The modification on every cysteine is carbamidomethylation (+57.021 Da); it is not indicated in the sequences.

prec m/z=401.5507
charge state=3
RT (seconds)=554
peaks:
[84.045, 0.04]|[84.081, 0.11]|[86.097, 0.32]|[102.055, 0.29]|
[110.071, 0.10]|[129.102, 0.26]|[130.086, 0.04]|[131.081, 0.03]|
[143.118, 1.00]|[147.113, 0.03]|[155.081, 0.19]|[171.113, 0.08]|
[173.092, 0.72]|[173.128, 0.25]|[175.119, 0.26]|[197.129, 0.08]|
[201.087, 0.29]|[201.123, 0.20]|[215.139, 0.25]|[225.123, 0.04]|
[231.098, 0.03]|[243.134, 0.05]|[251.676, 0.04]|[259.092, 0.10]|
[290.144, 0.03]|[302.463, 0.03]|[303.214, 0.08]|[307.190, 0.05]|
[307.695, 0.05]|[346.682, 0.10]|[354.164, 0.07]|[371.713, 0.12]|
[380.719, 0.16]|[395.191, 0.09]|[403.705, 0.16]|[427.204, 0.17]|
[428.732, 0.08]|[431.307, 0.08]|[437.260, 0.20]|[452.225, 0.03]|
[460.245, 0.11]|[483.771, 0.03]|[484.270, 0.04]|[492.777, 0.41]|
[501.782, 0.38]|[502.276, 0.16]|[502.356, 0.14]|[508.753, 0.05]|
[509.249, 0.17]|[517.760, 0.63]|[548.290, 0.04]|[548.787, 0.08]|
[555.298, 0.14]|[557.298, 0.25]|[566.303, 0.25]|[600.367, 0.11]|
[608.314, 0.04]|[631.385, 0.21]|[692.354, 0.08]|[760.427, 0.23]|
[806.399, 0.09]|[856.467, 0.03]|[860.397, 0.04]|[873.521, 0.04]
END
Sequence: AEELEEAKRK
Conf.: confident, 99%
Alternative assignments: none in contention
Modified residues: none
Molecular formula: C50H87N15O19
Monoisotopic mass: 1201.6303 Da
Precursor error: +0.0 ppm
Cleavages seen: 9 of 9
Precursor neutral mass: 1201.630 Da
Assignments: y1 (147.113); y2 (303.214); y3 (431.307); y4++ (251.676); y5 (631.385); y6 (760.427); y6++ (380.719); y7 (873.521); y7++ (437.260); y8++ (501.782); y9++ (566.303); b2 (201.087); y1-H2O (129.102); y1-NH3 (130.086); y5-H2O++ (307.190); y6-H2O++ (371.713); y8-H2O++ (492.777); y9-H2O++ (557.298); a2 (173.092); E-H2O immonium (84.045); K-NH3 immonium (84.081); L/I immonium (86.097); E immonium (102.055)

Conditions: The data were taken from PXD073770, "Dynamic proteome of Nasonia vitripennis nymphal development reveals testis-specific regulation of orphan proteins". The material is from Nasonia vitripennis. The digestion used trypsin. Data were collected on Q Exactive HF.